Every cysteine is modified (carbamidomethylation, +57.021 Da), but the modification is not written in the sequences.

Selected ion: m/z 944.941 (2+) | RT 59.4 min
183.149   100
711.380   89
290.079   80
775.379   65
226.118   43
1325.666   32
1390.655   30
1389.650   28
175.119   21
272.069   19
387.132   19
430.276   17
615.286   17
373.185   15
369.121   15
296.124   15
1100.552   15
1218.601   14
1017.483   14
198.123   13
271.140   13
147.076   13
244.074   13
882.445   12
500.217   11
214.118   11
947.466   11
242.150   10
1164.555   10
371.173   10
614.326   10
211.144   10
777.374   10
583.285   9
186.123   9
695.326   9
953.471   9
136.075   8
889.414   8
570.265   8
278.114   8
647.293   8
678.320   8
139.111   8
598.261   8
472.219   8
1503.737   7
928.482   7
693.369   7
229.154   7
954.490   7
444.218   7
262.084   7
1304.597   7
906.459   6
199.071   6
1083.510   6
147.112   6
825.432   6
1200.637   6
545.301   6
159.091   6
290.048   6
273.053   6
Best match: ECPIPQFAGNPPM(+15.99)TWK - very strong, 98%
Share of listed intensity explained: 53%
Cleavages seen: 9 of 15
Taxon: Homo sapiens
Residues the ladder does not order: E1-C2, P5-Q6, A8-G9, P12-W15
Fragment matches:
- 147.112: y1
- 159.091: Imm-W
- 262.084: a2
- 272.069: b2-H2O
- 290.079: b2
- 369.121: b3-H2O
- 371.173: int(CPI)
- 373.185: int(PQF)
- 387.132: b3
- 472.219: a4
- 500.217: b4
- 614.326: y5-CH4SO
- 615.286: int(PQFAGN)
- 678.320: y5
- 695.326: y12²⁺
- 711.380: y6-CH4SO
- 775.379: y6
- 882.445: y8-CH4SO
- 889.414: y7
- 1017.483: y9
- 1100.552: y10-CH4SO
- 1164.555: y10
- 1325.666: y12-CH4SO
- 1389.650: y12
- 1390.655: y12 isotope

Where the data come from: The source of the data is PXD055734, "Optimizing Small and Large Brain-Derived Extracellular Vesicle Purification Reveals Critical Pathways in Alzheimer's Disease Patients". The sample analysed here came from Homo sapiens. Experimental condition: material: brain-derived extracellular vesicles (prefrontal cortex, post-mortem); clinical group: Alzheimer's disease; extract: enriched-large extracellular vesicles; brain dissociation enzyme: collagenase. Proteins were subjected to digestion with trypsin. Data were collected with HCD fragmentation on Q Exactive.